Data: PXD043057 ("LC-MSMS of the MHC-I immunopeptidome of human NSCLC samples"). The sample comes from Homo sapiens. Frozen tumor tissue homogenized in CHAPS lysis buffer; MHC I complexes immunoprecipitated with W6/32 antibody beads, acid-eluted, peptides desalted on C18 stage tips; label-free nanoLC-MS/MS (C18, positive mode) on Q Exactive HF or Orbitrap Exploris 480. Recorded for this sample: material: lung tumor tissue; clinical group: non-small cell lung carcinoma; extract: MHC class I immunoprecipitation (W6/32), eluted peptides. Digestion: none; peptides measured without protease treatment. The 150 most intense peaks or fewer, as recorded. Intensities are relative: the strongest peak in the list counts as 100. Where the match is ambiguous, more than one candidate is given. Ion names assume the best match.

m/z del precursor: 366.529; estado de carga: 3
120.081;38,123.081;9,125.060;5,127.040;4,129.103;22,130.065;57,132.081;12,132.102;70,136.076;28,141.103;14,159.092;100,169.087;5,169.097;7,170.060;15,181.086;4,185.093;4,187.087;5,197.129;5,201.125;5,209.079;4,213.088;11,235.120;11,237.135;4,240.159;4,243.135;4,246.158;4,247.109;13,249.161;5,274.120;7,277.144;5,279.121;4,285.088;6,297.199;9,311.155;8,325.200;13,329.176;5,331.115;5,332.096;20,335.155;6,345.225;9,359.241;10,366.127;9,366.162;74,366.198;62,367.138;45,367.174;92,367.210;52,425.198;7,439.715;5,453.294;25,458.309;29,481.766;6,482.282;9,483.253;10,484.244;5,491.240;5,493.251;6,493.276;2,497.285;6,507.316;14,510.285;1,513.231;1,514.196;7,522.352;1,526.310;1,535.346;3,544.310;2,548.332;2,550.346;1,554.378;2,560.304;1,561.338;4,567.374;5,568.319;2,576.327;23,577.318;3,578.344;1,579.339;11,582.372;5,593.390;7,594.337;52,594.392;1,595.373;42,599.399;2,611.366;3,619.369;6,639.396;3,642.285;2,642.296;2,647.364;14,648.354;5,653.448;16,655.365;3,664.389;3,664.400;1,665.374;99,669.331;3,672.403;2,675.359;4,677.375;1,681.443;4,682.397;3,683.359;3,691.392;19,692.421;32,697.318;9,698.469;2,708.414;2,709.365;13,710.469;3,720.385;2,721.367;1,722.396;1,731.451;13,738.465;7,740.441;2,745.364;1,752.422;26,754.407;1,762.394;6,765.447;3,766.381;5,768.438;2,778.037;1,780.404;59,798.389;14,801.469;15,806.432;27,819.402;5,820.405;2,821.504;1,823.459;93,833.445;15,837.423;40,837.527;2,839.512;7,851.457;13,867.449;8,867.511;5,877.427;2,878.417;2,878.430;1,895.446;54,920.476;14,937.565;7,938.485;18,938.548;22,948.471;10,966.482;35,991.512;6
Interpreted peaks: 132.102 = y1 +L | 169.097 = b2 +AP | 325.200 = b3 +R | 453.294 = b4 +K | 550.346 = b5 +P | 665.374 = b6 +D | 851.457 = b7 +W | 966.482 = b8 +D | 647.364 = b6-H2O | 648.354 = b6-NH3 | 833.445 = b7-H2O | 948.471 = b8-H2O | 141.103 = a2 | 297.199 = a3 | 522.352 = a5 | 823.459 = a7 | 938.485 = a8 | 497.285 = RKPD internal | 514.196 = PDWD internal | 594.337 = PRKPD internal | 159.092 = imm(W)
ID: APRKPDWDL
Estimated confidence: 0.99
PTMs: none | Calculated mass: 1096.5665 Da | Intensity explained: 30% | Bond coverage: 7 of 8 | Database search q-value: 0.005 | Protein match: Coiled-coil domain-containing protein 12 (CCDC12, Q8WUD4) | Location: 108-116 | Organism: Homo sapiens | Stretches of unproven order: A1-P2